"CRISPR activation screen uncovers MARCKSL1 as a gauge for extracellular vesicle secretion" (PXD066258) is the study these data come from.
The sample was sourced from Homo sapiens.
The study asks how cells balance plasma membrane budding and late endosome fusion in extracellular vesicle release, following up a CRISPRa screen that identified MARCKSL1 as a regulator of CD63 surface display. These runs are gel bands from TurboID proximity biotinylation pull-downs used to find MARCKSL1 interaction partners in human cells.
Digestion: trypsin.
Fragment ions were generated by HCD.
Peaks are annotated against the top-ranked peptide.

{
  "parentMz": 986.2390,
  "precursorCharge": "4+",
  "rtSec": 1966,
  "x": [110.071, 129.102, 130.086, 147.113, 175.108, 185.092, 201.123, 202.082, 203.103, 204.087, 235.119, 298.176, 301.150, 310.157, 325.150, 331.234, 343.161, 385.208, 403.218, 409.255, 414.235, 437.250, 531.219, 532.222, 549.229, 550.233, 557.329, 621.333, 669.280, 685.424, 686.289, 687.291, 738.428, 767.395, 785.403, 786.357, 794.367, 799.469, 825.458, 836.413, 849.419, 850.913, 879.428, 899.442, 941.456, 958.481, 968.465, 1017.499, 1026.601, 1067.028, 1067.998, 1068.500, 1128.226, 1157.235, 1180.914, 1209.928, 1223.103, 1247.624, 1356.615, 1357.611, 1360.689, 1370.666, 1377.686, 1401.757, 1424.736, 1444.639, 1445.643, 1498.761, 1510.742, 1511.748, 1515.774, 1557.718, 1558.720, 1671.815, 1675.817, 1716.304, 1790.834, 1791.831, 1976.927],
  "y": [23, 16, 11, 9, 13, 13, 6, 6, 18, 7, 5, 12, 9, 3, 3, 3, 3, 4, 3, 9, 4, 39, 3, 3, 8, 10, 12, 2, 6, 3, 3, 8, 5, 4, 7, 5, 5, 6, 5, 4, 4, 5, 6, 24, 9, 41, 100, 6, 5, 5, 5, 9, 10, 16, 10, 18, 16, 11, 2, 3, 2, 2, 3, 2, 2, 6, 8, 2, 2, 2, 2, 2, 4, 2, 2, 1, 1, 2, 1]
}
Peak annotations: 147.11 y1 +K; 331.23 y3 +AI; 557.33 y5 +PE; 685.42 y6 +K; 799.47 y7 +N; 1026.60 y9 +VQ; 1515.77 y13; 1675.82 y14 +C[Carbamidomethyl]; 1790.83 y15 +D; 1976.93 y16 +W; 1068.00 y18^2+ +GT; 203.10 b2 +TT; 403.22 b4 +LS; 1370.67 b14; 1498.76 b15 +K; 129.10 y1-18; 130.09 y1-17; 185.09 b2-18; 298.18 b3-18; 385.21 b4-18; 175.11 a2; 1068.50 y18^2+ 13C; 1791.83 y15 13C
Candidate peptides:
  TTLSASGTGFGDKFKPVIGTWDC[Carbamidomethyl]DTC[Carbamidomethyl]LVQNKPEAIK [very likely]
PTMs: carbamidomethylation on C23 and carbamidomethylation on C26
Elemental formula: C173H273N45O56S2
Theoretical neutral mass: 3940.9339 Da
Precursor mass error: -1.8 ppm
Matched intensity: 23%
Protein match: Nuclear pore complex protein Nup153 (NUP153, P49790)
Residues: 706-741
Protein's organism: Homo sapiens
Residues the ladder does not order: L3-S4, A5-F14, P16-I18, G19-T20, D24-L27, V28-Q29, P32-E33, A34-I35